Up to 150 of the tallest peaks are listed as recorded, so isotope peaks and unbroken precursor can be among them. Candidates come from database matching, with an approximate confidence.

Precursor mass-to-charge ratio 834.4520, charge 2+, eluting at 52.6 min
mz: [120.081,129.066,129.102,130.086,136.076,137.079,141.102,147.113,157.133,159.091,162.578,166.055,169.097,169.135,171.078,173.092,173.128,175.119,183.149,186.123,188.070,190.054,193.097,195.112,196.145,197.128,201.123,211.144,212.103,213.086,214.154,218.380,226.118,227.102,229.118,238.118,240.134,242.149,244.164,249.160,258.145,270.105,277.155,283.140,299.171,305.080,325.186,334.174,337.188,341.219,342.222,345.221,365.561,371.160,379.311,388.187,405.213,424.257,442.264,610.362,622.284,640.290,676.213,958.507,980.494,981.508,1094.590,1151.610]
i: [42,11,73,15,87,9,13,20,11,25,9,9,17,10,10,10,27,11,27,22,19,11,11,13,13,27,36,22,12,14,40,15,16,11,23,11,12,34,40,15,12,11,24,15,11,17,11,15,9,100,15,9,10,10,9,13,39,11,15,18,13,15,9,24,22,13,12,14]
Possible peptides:
1) QLYLGLPDSAPATPPK: 0.50
2) QLYIGLPDSAPATPPK: 0.50
The I/L forms fit the peaks equally well.
Annotated peaks, assuming the first: 147.113: y1, 244.164: y2, 341.219: y3, 442.264: y4, 610.362: y6, 980.494: y10, 242.149: b2, 405.213: b3, 129.102: y1-H2O, 130.086: y1-NH3, 424.257: y4-H2O, 388.187: b3-NH3, 214.154: a2, 240.134: int(APA), 334.174: int(YLG), 136.076: imm. Y, 137.079: imm. Y isotope, 342.222: y3 isotope

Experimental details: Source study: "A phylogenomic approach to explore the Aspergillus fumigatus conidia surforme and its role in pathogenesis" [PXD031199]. Recorded for this sample: material: conidial surface peptides (trypsin shaving); medium: potato dextrose agar. Protease used: trypsin. The instrument used was Q Exactive HF.